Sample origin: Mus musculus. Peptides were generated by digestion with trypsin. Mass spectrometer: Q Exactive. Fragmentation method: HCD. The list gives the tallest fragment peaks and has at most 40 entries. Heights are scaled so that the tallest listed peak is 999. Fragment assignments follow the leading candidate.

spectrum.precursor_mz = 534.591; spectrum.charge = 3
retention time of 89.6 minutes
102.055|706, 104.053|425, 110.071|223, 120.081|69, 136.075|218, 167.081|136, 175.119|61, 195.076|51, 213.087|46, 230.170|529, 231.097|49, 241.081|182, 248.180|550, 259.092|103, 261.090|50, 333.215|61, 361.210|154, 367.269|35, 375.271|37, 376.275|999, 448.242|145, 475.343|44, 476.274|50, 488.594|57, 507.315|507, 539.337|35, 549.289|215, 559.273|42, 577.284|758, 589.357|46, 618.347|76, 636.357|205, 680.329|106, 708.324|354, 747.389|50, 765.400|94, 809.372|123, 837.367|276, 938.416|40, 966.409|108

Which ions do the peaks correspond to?
376.28: y1; 507.32: y2; 636.36: y3; 765.40: y4; 361.21: b1; 448.24: b2; 577.28: b3; 708.32: b4; 837.37: b5; 966.41: b6; 618.35: y3-H2O; 747.39: y4-H2O; 559.27: b3-H2O; 333.22: a1; 549.29: a3; 680.33: a4; 809.37: a5; 938.42: a6; 231.10: internal-EE-CO; 241.08: internal-EE-H2O; 259.09: internal-EE; 261.09: internal-EM; 102.06: E immonium; 104.05: M immonium; 230.17: tag ion

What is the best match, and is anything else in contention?
1) [TMT6plex]-MSEMEEEMK[TMT6plex], 99%

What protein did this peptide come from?
Protein phosphatase 1 regulatory subunit 12B (Ppp1r12b, Q8BG95), residues 940 to 948.

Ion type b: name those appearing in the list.
b1, b2, b3, b4, b5 and b6.

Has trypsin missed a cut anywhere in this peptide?
None present.